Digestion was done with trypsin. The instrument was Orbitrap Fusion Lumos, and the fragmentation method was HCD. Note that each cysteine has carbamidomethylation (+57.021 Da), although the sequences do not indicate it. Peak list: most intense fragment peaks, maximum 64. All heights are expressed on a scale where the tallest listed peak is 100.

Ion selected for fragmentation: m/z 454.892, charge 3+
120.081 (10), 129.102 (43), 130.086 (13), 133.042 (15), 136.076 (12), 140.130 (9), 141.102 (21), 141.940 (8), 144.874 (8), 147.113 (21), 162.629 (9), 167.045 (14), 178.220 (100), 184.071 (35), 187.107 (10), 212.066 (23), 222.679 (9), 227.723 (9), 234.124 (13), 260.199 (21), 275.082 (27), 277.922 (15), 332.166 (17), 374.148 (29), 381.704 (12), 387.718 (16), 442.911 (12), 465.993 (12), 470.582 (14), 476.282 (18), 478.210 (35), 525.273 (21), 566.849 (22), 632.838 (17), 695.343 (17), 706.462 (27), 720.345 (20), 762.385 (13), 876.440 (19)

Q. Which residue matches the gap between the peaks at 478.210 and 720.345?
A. A gap of 242.135 fits lysine (K) with a diglycine remnant of ubiquitin, residue mass 242.138.

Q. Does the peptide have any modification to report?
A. Yes, this peptide carries a diglycine remnant of ubiquitin on K7.

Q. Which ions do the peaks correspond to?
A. 147.11 -> y1 +K | 478.21 -> y4 +NCG | 720.35 -> y5 +K(+114.04) | 876.44 -> y7 +GV | 275.08 -> b2 +CN | 374.15 -> b3 +V | 129.10 -> y1-H2O | 130.09 -> y1-NH3 | 187.11 -> y2-NH3 | 133.04 -> a1

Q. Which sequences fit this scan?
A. CNVIGVK(+114.04)NCGK 99%

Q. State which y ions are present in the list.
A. y1, y4, y5 and y7.

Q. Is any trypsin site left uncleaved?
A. No, none.